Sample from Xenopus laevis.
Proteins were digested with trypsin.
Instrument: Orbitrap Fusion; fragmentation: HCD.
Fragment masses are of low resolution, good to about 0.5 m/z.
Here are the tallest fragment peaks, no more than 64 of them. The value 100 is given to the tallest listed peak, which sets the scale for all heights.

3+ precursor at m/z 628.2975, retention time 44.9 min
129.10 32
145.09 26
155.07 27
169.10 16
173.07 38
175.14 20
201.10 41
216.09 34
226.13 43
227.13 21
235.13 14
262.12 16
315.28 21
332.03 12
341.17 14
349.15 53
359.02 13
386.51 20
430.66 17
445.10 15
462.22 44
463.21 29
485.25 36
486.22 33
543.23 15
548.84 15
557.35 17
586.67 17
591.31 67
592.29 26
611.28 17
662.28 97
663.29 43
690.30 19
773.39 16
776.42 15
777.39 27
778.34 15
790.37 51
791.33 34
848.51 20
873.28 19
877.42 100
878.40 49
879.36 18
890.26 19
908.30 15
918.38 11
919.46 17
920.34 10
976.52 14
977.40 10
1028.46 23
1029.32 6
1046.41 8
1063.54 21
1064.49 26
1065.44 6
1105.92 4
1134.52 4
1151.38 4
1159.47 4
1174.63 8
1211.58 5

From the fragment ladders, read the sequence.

Converting the precursor at m/z 628.2975 (3+) to neutral mass gives 1881.871 Da.

y-ion series, C-terminus onward, starting at 19.018 (water plus a proton):
y1 175.14: +156.12 = R
y2 262.12: +86.98 = S
y3 349.15: +87.03 = S
y4 462.22: +113.07 = L/I
y5 591.31: +129.09 = E
y6 662.28: +70.97 = A
y7 790.37: +128.09 = K/Q
y8 877.42: +87.05 = S
y9 976.52: +99.10 = V
y10 1063.54: +87.02 = S
Whole peptide (MH+) minus the last y ion: 819.34 = a stretch that the mass alone does not identify

Reading from the N-terminal end, the b series starts at a proton (1.007):
b2 173.07: +172.06 = a gap (could be A + T, or D + G, in either order)
b4 315.28: +142.21 = possibly A + A

From b 315.28, y 1063.54 and the neutral mass: 505.07 = a stretch that the mass alone does not identify

Result: {172.06}{142.21}{505.07}SVS(K/Q)AELSSR, incomplete where a mass is shown. I and L are not distinguished.

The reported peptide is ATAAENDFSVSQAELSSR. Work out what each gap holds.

AT weighs 172.085, for the gap of 172.06.
AA weighs 142.074, for the gap of 142.21.
ENDF weighs 505.181, for the gap of 505.07.
Whole peptide: calculated 1881.870 Da, measured 1881.871.

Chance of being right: 99%
Fragment matches:
175.14 y1
262.12 y2
349.15 y3
462.22 y4
591.31 y5
662.28 y6
790.37 y7
877.42 y8
976.52 y9
1063.54 y10
173.07 b2
315.28 b4
611.28 b12++
773.39 y7-NH3
155.07 b2-H2O
226.13 b3-H2O
145.09 a2
216.09 a3
592.29 y5 isotope
791.33 y7 isotope
878.40 y8 isotope
977.40 y9 isotope